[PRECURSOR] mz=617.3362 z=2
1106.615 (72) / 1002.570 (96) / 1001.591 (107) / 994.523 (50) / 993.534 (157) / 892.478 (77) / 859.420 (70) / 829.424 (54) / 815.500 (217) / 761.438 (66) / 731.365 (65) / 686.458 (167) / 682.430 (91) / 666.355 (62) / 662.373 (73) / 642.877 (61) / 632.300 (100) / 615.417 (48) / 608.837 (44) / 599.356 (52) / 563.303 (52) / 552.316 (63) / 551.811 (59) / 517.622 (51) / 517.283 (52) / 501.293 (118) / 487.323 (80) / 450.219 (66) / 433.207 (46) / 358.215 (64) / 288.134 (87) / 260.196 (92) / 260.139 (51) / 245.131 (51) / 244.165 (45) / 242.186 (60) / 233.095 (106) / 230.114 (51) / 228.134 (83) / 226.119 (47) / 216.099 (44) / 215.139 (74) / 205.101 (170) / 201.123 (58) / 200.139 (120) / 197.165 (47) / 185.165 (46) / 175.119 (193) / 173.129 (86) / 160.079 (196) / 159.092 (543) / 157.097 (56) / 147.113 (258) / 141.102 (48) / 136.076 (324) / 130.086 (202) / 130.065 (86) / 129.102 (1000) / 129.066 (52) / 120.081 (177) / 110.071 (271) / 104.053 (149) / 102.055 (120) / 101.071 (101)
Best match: MTWEAKVQLK (99%)
PTMs: none
Molecular formula: C56H92N14O15S
Calculated mass: 1232.6587 Da
Matched intensity: 48%
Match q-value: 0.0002
Order not fixed by the main ion series: V7-Q8
Peak annotations:
mz,ion
101.071,imm(Q)
102.055,imm(E)
104.053,imm(M)
129.102,y1-H2O
130.086,y1-NH3
147.113,y1
159.092,imm(W)
205.101,a2
233.095,b2
242.186,y2-H2O
260.196,y2
487.323,y4
501.293,y8++
551.811,y9++
552.316,y9++ 13C
615.417,y5
686.458,y6
815.500,y7

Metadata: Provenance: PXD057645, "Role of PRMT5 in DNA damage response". The sample material stems from Homo sapiens. Recorded for this sample: treatment: untreated. Digested with trypsin. Instrument: Orbitrap Exploris 240, HCD.